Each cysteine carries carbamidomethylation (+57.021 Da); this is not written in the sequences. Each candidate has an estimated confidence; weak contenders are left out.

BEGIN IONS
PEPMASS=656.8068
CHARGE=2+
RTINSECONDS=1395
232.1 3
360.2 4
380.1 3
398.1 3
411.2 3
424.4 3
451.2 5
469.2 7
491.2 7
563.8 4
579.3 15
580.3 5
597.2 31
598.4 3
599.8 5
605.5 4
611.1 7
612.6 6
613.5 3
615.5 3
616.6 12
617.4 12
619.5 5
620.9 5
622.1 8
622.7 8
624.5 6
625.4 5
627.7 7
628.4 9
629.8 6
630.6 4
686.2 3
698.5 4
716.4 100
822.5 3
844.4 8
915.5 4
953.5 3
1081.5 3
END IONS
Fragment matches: y2 +GR 232.1, y3 +Q 360.2, y4 +M 491.2, y6 +PQ 716.4, y7 +Q 844.4, y8 +A 915.5, y10²⁺ +T[Dehydrated]Q 563.8, b4 398.1, b5 +A 469.2, b6 +Q 597.2, b8 +PQ 822.5, b9 +M 953.5, b10 +Q 1081.5, b4-H2O 380.1, b5-H2O 451.2, b6-H2O 579.3, b6 13C 598.4
Candidates, best first:
* ADT[Dehydrated]QAQPQMQGR: 80%
* AD[Dehydrated]TQAQPQMQGR: 10%
The peaks do not settle the modification site.
Precursor neutral mass: 1311.599 Da

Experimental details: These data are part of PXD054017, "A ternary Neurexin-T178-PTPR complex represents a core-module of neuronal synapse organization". Species in the dataset: Mus musculus and Rattus norvegicus. Sample details: material: brain membrane fraction; treatment: affinity purification with anti-NXPH1; method: Orbitrap Elite, CID top10. Digestion of the proteins employed trypsin. Peptides were fragmented with CID. Fragment masses are of low resolution, good to about 0.5 m/z.